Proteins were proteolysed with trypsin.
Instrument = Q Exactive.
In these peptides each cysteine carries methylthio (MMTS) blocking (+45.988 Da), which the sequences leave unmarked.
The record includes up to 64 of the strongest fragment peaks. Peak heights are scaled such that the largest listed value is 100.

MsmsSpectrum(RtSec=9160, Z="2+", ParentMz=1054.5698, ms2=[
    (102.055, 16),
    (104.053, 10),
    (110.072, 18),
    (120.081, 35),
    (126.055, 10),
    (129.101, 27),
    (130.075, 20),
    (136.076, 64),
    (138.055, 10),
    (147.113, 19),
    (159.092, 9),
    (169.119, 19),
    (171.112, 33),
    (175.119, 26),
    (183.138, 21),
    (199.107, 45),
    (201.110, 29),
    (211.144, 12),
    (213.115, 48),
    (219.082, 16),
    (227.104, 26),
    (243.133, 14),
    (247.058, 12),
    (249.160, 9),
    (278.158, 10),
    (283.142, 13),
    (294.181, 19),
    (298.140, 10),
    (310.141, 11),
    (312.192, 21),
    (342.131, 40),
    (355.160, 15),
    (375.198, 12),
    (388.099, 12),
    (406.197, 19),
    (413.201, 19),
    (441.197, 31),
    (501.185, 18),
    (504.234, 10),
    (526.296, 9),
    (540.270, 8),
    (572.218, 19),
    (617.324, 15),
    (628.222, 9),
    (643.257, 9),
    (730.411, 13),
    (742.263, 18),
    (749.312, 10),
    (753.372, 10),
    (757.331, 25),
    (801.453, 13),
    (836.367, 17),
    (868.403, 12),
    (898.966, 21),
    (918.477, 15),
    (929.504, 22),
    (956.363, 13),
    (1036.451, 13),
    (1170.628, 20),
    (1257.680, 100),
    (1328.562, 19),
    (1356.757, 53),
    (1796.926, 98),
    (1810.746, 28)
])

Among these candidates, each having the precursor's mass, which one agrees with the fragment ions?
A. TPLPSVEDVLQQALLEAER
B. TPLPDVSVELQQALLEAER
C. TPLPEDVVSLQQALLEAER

Candidate C. Ion types: b and y; matched: 12 for A, 12 for B and 14 for C.

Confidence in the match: high, 99%
Fragment matches: {"y11": 1257.680, "y16": 1796.926, "y12": 1356.757, "b2": 199.107, "PED internal": 342.131, "a2": 171.112, "PEDV internal": 441.197, "y1": 175.119, "y8": 929.504, "b3": 312.192, "y16²⁺": 898.966, "y10": 1170.628, "b3-H2O": 294.181, "immonium E": 102.055, "y5": 617.324, "y6": 730.411, "y7": 801.453, "y3": 375.198, "y4": 504.234}